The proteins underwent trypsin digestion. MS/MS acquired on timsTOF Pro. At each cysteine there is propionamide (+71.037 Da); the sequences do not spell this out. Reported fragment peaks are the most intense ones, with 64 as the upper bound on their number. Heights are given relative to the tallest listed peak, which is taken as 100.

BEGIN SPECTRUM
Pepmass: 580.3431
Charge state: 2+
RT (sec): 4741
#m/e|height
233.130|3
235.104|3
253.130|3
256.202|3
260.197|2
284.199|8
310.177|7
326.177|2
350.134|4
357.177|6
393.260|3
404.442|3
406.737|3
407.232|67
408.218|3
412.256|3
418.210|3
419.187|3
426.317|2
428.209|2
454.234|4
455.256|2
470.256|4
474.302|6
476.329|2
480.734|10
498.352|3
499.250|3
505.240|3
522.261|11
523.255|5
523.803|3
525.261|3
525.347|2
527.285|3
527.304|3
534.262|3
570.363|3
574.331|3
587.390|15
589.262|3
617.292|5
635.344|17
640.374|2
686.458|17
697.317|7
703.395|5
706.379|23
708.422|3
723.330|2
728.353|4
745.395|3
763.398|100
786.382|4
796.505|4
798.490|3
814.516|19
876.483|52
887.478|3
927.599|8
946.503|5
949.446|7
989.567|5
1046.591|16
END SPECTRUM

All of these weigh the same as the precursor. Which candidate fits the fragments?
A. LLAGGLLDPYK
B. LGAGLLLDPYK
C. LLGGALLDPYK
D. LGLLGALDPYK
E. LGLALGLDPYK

D - LGLLGALDPYK. Matched b and y ions by option: 8 for A, 9 for B, 10 for C, 12 for D and 10 for E.

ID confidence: 99%
Assigned peaks: 310.18 = y(2); 407.23 = y(3); 522.26 = y(4); 635.34 = y(5); 706.38 = y(6); 763.40 = y(7); 876.48 = y(8); 989.57 = y(9); 1046.59 = y(10); 523.80 = y(10)^2+; 284.20 = b(3); 525.35 = b(6); 745.40 = y(7)-H2O; 256.20 = a(3); 357.18 = GALD internal